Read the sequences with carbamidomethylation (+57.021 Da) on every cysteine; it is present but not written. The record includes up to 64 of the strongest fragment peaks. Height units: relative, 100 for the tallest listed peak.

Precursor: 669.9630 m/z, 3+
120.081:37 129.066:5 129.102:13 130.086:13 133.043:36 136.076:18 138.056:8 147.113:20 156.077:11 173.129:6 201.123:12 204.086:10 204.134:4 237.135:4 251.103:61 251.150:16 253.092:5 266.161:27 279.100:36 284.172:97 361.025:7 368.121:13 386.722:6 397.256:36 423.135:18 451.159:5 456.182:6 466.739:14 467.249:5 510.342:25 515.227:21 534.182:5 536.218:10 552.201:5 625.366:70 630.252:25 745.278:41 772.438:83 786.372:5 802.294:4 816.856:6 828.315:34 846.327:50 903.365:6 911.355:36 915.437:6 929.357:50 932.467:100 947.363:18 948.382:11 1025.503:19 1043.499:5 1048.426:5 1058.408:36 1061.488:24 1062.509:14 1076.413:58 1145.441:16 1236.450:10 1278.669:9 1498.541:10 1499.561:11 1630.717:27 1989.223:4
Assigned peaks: 147.113 [y1], 284.172 [y2], 397.256 [y3], 510.342 [y4], 625.366 [y5], 772.438 [y6], 386.722 [y6++], 932.467 [y7], 466.739 [y7++], 1630.717 [y13], 279.100 [b2], 515.227 [b4], 630.252 [b5], 745.278 [b6], 846.327 [b7], 947.363 [b8], 1076.413 [b9], 1236.450 [b10], 1498.541 [b12], 129.102 [y1-H2O], 130.086 [y1-NH3], 266.161 [y2-H2O], 915.437 [y7-NH3], 1043.499 [y8-H2O], 828.315 [b7-H2O], 929.357 [b8-H2O], 1058.408 [b9-H2O], 251.103 [a2], 1048.426 [a9], 237.135 [int(VH)], 251.150 [int(LH)], 253.092 [int(HD)], 368.121 [int(HDD)], 423.135 [int(CFD)], 536.218 [int(CFDI)], 120.081 [Imm-F], 133.043 [Imm-C(cam)], 136.076 [Imm-Y]
Sequences that fit: {"DYVHDDTTECFDILHK": "99%"}
Modifications: only the fixed ones | Formula: C87H126N22O31S | Theoretical neutral mass: 2006.8680 Da | Precursor mass error: -0.4 ppm | Precursor neutral mass: 2006.867 Da | Order taken from the database: D1-Y2

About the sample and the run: Species listed for the study: Spodoptera frugiperda and Trichoplusia ni. Sample details: strain: High Five; material: cells; extract: tryptic peptides, high pH reversed-phase prefractionated; method: MaxQuant Andromeda peak list, HCD FTMS. Protein digestion was performed with trypsin. Fragment m/z values are singly charged equivalents where a charge could be assigned, and as recorded otherwise.